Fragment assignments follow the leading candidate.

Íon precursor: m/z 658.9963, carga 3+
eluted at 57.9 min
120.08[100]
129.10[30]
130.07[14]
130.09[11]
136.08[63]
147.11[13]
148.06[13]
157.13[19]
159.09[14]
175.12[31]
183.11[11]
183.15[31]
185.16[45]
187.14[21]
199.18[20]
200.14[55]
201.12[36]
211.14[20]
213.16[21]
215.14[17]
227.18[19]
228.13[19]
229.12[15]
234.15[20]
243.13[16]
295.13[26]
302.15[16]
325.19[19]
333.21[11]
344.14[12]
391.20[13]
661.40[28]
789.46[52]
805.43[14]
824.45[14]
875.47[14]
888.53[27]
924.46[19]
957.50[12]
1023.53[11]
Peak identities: 136.08 Imm-Y | 200.14 a(2) | 129.10 y(1)-H2O | 234.15 y(2) | 228.13 b(2) | 805.43 y(7) | 159.09 Imm-W | 391.20 b(3) | 147.11 y(1) | 130.09 y(1)-NH3 | 333.21 y(3)
Candidate: NIYWTDYTLETIEVSK
Confidence: 0.90
Next best: none
Modified residues: none; Elemental formula: C91H135N19O30; Monoisotopic mass: 1973.9622 Da; Error: +2.5 ppm; Bond coverage: 6 of 15; Protein match: Low-density lipoprotein receptor-related protein 2 (Lrp2, A2ARV4); Location: 1523-1538; Organism: Mus musculus; Measured neutral mass: 1973.967 Da

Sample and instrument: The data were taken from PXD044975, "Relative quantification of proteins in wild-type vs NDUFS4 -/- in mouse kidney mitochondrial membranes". Species of origin: Mus musculus. Conditions of this sample: material: kidney mitochondrial membranes; genotype: wild type; health: healthy; time: age 4-5 weeks. The proteins were cleaved with trypsin. These are HCD spectra acquired on Q Exactive HF.